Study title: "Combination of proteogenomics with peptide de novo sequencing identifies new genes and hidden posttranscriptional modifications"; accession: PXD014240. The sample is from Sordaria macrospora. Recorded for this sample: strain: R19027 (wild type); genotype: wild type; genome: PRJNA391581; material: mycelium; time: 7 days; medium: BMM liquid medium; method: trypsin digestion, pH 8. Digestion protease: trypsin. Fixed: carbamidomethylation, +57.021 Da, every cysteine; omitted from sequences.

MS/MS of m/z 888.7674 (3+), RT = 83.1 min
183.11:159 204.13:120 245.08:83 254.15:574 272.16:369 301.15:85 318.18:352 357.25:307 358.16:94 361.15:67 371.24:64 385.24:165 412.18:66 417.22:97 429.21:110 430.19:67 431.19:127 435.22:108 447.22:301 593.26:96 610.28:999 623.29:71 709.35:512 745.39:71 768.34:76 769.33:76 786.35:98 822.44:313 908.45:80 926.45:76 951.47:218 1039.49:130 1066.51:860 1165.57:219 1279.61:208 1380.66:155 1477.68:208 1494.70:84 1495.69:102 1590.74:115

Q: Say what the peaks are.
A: y2 +GK = 204.13, y3 +N = 318.18, y4 +E = 447.22, y5 +Y = 610.28, y6 +V = 709.35, y7 +L = 822.44, y8 +E = 951.47, y9 +D = 1066.51, y10 +V = 1165.57, y11 +N = 1279.61, y12 +T = 1380.66, y13 +N = 1494.70, b3 +LSA = 272.16, b4 +I = 385.24, y3-NH3 = 301.15, y4-H2O = 429.21, y4-NH3 = 430.19, y5-NH3 = 593.26, y13-NH3 = 1477.68, b3-H2O = 254.15, b8-H2O = 745.39, b9-H2O = 908.45, b10-H2O = 1039.49, a4 = 357.25, int DE = 245.08, int DEL = 358.16, int SAIY = 435.22

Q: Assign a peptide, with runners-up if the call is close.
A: LSAIYGGTYMLNTNVDELVYENGK
Assignment confidence: 99%
Runners-up: -

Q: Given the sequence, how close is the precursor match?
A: The m/z should be 888.7669 in theory, so the error is +0.6 ppm.